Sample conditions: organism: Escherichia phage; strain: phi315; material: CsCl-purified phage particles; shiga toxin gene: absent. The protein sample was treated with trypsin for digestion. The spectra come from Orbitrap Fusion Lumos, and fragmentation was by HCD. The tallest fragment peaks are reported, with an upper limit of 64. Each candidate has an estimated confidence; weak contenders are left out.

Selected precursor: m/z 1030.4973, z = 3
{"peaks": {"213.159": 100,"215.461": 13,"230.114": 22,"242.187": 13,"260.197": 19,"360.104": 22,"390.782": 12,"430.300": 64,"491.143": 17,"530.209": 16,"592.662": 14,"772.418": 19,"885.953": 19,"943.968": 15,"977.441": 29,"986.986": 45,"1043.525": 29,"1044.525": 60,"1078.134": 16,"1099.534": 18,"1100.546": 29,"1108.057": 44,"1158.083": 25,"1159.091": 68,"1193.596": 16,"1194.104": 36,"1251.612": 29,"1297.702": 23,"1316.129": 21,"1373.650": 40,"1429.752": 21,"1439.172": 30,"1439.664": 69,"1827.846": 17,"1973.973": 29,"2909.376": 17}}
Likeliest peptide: VIMDEDATQ[Deamidated]LSDNDLMEQIERPDGIIK (prob. 0.40); else VIMDEDATQ[Deamidated]LSDNDLMEQLERPDGIIK (prob. 0.40); else none of these (prob. 0.20)
Mass alone cannot separate the I and L versions.
Neutral mass: 3088.470 Da
Identified fragments (best match):
260.197 → y2 +IK
430.300 → y4 +GI
1297.702 → y11
885.953 → y15²⁺
986.986 → y17²⁺ +SD
1043.525 → y18²⁺ +L
1108.057 → y19²⁺ +Q[Deamidated]
1194.104 → y21²⁺ +AT
1251.612 → y22²⁺ +D
1316.129 → y23²⁺ +E
1373.650 → y24²⁺ +D
1439.172 → y25²⁺ +M
213.159 → b2 +VI
242.187 → y2-H2O
1099.534 → y19-NH3²⁺
360.104 → internal-DED
491.143 → internal-MDED
1439.664 → y25²⁺ isotope